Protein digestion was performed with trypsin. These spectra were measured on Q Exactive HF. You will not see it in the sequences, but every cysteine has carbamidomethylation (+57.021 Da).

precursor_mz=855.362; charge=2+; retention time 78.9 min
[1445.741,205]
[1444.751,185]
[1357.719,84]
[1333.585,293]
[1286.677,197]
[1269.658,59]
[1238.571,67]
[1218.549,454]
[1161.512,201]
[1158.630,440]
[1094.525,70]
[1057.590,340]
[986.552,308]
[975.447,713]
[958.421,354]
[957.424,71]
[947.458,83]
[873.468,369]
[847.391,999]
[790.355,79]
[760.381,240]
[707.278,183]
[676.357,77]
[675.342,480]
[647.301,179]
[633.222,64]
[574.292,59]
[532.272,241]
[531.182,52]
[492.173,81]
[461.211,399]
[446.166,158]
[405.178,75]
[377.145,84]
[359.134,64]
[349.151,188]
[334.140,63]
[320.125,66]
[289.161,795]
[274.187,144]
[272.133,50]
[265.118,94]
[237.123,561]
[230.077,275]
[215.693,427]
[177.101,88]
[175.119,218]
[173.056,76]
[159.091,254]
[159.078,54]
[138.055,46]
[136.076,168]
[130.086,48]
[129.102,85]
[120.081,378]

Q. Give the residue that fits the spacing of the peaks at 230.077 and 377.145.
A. That is a gap of 147.068, so it matches phenylalanine (F) (residue mass 147.068).

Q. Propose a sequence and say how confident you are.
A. N[Deamidated]GGFDGWQGDTIGDNR (prob. 0.98)

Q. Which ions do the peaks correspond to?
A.
175.119 y_1
289.161 y_2
461.211 y_4
574.292 y_5
675.342 y_6
847.391 y_8
975.447 y_9
1161.512 y_10
1218.549 y_11
1333.585 y_12
173.056 b_2
230.077 b_3
377.145 b_4
492.173 b_5
272.133 y_2-NH3
957.424 y_9-H2O
958.421 y_9-NH3
359.134 b_4-H2O
531.182 b_6-H2O
349.151 a_4
320.125 int. GFD
120.081 imm. F
159.091 imm. W

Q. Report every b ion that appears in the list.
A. b2, b3, b4 and b5.

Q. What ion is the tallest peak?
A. That's y_8 at m/z 847.391, in other words the last 8 residues (GDTIGDNR), charge 1+.

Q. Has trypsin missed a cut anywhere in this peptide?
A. No site was missed.